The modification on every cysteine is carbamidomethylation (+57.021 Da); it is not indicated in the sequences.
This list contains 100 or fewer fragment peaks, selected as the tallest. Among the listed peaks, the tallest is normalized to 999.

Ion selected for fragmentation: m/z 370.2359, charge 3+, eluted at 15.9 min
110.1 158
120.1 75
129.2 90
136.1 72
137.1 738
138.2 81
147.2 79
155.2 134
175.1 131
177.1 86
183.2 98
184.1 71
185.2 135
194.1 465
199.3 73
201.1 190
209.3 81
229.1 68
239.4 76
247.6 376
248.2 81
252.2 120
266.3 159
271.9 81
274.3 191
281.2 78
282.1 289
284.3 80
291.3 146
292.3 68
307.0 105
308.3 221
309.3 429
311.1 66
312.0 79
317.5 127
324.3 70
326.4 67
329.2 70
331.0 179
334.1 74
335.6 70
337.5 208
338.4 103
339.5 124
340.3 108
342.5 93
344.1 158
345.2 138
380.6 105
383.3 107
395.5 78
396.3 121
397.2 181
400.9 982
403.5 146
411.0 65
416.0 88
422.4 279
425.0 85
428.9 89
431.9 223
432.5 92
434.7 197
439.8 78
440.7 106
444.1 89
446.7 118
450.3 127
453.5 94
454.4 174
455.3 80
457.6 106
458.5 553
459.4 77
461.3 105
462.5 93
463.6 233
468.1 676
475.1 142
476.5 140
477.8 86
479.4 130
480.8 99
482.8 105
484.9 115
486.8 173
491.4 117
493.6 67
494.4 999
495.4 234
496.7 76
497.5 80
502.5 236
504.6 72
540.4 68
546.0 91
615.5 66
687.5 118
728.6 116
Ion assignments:
y_1	155.2
y_2	284.3
y_3	397.2
y_4	494.4
y_4(2+)	247.6
y_6	687.5
y_7(2+)	400.9
y_8(2+)	458.5
b_2	194.1
b_3	309.3
b_4	422.4
b_5	479.4
b_6	615.5
b_6(2+)	308.3
y_1-18	137.1
a_3	281.2
y_4 iso1	495.4
Leading candidate: GK(+8)DIGK(+8)PIEK(+8) - secure, 99%
Modified residues: a heavy SILAC label on K2, a heavy SILAC label on K6 and a heavy SILAC label on K10
Molecular formula: C30[13C]18H85N7[15N]6O15
Calculated monoisotopic mass: 1107.6714 Da
Share of listed intensity explained: 38%
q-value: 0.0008
Protein: Endothelial differentiation-related factor 1 (Edf1, Q9JMG1)
Measured neutral mass: 1107.686 Da

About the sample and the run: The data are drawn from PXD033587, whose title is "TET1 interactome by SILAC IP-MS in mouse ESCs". Material from Mus musculus was analysed. Recorded for this sample: material: embryonic stem cells; silac mix: empty vector IP (light) vs Tet1 FLAG IP (heavy). Protease: trypsin. Mass spectrometer: LTQ Orbitrap Velos. Fragmentation method: CID. Fragments were measured at unit resolution, so match them within 0.5 m/z.